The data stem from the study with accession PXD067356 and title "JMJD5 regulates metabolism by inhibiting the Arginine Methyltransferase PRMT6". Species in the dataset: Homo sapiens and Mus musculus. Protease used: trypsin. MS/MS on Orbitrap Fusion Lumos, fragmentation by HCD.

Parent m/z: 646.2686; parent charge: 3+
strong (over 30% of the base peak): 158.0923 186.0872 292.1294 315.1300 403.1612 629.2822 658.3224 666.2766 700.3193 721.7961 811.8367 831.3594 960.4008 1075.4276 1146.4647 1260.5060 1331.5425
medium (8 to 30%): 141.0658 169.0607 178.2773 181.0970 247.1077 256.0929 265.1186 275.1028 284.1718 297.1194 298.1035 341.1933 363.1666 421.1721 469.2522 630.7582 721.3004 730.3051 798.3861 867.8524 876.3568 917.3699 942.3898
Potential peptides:
1) NAEYQANADEMAC[Carbamidomethyl]QGHK (99%)
Modifications: carbamidomethylation on C13; Formula: C77H117N25O30S2; Theoretical neutral mass: 1935.7840 Da; Precursor error: +0.0 ppm; Share of listed intensity explained: 86%; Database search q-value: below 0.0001; Species: Homo sapiens; Precursor neutral mass: 1935.784 Da; Order taken from the database: N1-A2, H16-K17
Identified fragments: 186.0872: b2, 158.0923: a2, 315.1300: b3, 700.3193: y6, 1075.4276: y9, 1331.5425: y12, 831.3594: y7, 1260.5060: y11, 666.2766: y12^2, 292.1294: internal YQ, 960.4008: y8, 721.7961: y13-NH3^2, 1146.4647: y10, 629.2822: y5, 811.8367: y14^2, 403.1612: internal EYQ-H2O, 169.0607: b2-NH3, 721.3004: y13-H2O^2, 341.1933: y3, 297.1194: b3-H2O, 730.3051: y13^2, 630.7582: y11^2, 298.1035: b3-NH3, 469.2522: y4, 876.3568: y15^2, 867.8524: y15-NH3^2, 363.1666: internal YQA, 421.1721: internal EYQ, 284.1718: y2, 942.3898: y8-H2O